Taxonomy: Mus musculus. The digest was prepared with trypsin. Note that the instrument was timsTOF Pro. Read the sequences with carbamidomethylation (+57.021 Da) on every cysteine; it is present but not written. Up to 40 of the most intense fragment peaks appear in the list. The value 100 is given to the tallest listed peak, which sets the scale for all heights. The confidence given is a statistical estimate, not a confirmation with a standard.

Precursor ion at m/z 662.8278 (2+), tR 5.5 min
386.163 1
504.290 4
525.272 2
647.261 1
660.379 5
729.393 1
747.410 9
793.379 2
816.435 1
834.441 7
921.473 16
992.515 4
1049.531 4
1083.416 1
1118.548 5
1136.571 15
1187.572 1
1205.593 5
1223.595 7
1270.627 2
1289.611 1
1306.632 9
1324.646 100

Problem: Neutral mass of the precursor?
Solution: The m/z less the proton mass (1.00728), all multiplied by 2, is 1323.641 Da.

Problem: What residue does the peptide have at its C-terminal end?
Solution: K, lysine.

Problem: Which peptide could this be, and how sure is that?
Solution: TSSGASSSGVSNRK 99%

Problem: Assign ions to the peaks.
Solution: 504.29 is y4; 660.38 is y6; 747.41 is y7; 834.44 is y8; 921.47 is y9; 992.52 is y10; 1049.53 is y11; 525.27 is y11 2+; 1136.57 is y12; 1223.60 is y13; 729.39 is y7-H2O; 816.44 is y8-H2O; 1118.55 is y12-H2O; 1205.59 is y13-H2O; 386.16 is b5-H2O; 647.26 is b8-H2O; 1324.65 is precursor

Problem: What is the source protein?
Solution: Histone-lysine N-methyltransferase 2A (Kmt2a, P55200), residues 720 to 733.